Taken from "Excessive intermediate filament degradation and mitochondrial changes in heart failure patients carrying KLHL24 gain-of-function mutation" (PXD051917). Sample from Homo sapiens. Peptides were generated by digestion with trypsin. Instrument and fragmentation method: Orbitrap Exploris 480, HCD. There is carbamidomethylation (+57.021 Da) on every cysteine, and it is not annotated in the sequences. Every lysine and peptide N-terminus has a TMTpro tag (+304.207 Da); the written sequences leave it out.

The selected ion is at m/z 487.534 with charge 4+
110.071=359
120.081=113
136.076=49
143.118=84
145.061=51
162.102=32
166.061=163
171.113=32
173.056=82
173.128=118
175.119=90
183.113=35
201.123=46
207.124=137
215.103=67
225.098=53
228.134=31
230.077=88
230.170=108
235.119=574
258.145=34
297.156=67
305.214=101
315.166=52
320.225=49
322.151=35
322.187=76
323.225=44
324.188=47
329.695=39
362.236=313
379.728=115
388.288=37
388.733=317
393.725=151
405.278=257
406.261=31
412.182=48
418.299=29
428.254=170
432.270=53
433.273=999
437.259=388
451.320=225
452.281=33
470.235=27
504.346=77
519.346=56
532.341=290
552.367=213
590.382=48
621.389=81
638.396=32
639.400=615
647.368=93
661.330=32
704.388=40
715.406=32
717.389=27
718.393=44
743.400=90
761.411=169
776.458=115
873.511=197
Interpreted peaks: 451.32: y1, 552.37: y2, 639.40: y3, 776.46: y4, 388.73: y4++, 873.51: y5, 437.26: y5++, 362.24: b1, 433.27: b2, 532.34: b3, 647.37: b4, 704.39: b5, 761.41: b6, 621.39: y3-H2O, 379.73: y4-H2O++, 428.25: y5-H2O++, 743.40: b6-H2O, 405.28: a2, 504.35: a3, 143.12: int(AV-CO), 145.06: int(DG-CO), 171.11: int(AV), 173.06: int(DG), 173.13: int(LS-CO), 183.11: int(LS-H2O), 201.12: int(LS), 207.12: int(PH-CO), 215.10: int(VD), 225.10: int(HS), 228.13: int(GGL), 230.08: int(DGG), 235.12: int(PH), 258.15: int(GLS), 315.17: int(GGLS), 322.15: int(PHS), 110.07: imm(H), 305.21: intact tag
Proposed peptide: GAVDGGLSIPHSTK
Chance of being right: 99%
Mods: only the fixed ones
Molecular formula: C73[13C]14H145N19[15N]4O26
Matched intensity: 81%
Bond coverage: 11 of 13
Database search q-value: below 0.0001
Organism: Homo sapiens
Precursor neutral mass: 1946.107 Da
Order taken from the database: L7-I9